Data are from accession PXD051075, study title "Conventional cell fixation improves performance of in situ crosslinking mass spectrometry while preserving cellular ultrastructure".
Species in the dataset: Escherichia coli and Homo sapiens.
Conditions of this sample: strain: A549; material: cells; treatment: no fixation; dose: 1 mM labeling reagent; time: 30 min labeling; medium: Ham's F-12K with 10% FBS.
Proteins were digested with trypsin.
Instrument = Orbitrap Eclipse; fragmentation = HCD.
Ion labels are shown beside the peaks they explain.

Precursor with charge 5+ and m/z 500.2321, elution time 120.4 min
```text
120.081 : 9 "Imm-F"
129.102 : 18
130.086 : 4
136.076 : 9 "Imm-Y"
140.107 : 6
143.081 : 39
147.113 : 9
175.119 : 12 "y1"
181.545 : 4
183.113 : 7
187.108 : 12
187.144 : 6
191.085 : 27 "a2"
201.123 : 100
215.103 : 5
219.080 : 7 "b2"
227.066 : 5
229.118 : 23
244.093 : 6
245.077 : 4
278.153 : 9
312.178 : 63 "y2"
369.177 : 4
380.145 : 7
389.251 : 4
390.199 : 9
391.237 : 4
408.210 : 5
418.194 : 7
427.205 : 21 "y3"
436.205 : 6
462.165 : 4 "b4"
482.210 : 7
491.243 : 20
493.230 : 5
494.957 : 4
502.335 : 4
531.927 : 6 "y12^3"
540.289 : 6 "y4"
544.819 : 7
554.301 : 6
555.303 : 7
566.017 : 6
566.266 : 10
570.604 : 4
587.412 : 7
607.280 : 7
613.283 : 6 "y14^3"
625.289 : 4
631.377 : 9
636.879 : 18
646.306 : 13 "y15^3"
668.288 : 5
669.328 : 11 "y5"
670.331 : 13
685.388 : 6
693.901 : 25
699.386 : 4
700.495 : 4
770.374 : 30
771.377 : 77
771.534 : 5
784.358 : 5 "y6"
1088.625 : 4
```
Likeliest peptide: SMQDVVEDFKNKYEDEIN(deam)HR [99%]
Molecular formula: C106H161N29O39S
Error: +0.6 ppm
Share of listed intensity explained: 25%
Bond coverage: 11 of 19
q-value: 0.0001
Precursor neutral mass: 2496.124 Da
Residues whose order the peaks leave open: S1-M2, Q3-D4, E7-D8, F9-E14